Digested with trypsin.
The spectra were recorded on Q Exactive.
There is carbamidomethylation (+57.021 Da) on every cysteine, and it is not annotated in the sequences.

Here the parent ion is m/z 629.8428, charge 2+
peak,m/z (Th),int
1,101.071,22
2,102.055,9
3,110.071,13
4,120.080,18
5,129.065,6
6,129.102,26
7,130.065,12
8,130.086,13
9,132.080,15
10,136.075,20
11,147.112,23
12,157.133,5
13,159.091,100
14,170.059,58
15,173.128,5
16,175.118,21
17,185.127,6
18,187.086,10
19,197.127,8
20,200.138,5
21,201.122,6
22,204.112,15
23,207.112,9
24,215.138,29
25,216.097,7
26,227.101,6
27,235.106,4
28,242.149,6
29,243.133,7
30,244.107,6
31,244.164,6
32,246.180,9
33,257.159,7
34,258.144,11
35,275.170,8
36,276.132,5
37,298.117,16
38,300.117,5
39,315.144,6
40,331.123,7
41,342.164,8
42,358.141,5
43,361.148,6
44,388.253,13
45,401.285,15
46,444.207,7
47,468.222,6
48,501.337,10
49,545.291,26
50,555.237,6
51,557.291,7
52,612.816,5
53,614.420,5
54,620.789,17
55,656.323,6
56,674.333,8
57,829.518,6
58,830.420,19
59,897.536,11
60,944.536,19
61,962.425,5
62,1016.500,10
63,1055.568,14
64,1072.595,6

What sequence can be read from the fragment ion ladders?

The precursor ion (m/z 629.8428, charge 2+) has a neutral mass of 1257.671 Da.

Series: y; read from: C-terminus; start: water plus a proton (19.018):
y1 147.112: +128.094 = K
y2 275.170: +128.058 = Q
y3 388.253: +113.083 = L/I
y4 501.337: +113.084 = L/I
y5 614.420: +113.083 = L/I
y7 829.518: +215.098 = possibly N + T, or Q + S
y8 944.536: +115.018 = D
y9 1072.595: +128.059 = Q
The gap from the last y ion to the whole peptide (MH+) is 186.08, which corresponds to W

Partial sequence: WQD[215.098]LLLQK. Any L could be I.

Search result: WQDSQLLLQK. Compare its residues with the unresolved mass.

215.098: SQ, 215.091 by calculation
Calculated mass 1257.672 Da; observed 1257.671 Da.

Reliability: very strong, 99%
Fragment assignments: {"147.112": "y1", "275.170": "y2", "388.253": "y3", "501.337": "y4", "614.420": "y5", "829.518": "y7", "944.536": "y8", "1072.595": "y9", "315.144": "b2", "129.102": "y1-H2O", "130.086": "y1-NH3", "257.159": "y2-H2O", "258.144": "y2-NH3", "1055.568": "y9-NH3", "298.117": "b2-NH3", "331.123": "internal-QDS", "444.207": "internal-DSQL", "101.071": "imm. Q", "159.091": "imm. W"}